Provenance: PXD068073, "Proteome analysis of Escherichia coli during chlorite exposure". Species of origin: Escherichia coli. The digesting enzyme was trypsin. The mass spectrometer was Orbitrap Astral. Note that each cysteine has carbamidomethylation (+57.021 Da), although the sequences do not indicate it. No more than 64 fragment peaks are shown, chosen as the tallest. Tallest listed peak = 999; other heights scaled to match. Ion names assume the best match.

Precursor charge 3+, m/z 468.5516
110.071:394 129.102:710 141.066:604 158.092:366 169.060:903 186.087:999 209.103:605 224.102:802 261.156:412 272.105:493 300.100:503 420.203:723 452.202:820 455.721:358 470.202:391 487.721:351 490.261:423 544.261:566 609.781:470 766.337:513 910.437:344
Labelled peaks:
* 186.087 = b2+
* 169.060 = b2-NH3+
* 452.202 = y7++
* 420.203 = y7-CH4SO++
* 129.102 = y1-H2O+
* 209.103 = internal AH
* 544.261 = y9++
* 766.337 = y6+
* 300.100 = b3-NH3+
* 609.781 = y10++
* 490.261 = y4+
* 261.156 = y2+
* 110.071 = imm. H
* 158.092 = a2+
* 455.721 = y8-CH4SO++
* 487.721 = y8++
* 910.437 = y8-CH4SO+
Best hit: ANMLAHM(ox)ETQNK, 0.99
Chemical formula: C56H94N18O20S2 | Intensity explained: 81% | Bonds covered: 7 of 11 | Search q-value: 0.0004 | From protein: Periplasmic chaperone Spy (spy, Q8XDZ4) | Location: 114-125 | Protein's organism: Escherichia coli | Measured neutral mass: 1402.633 Da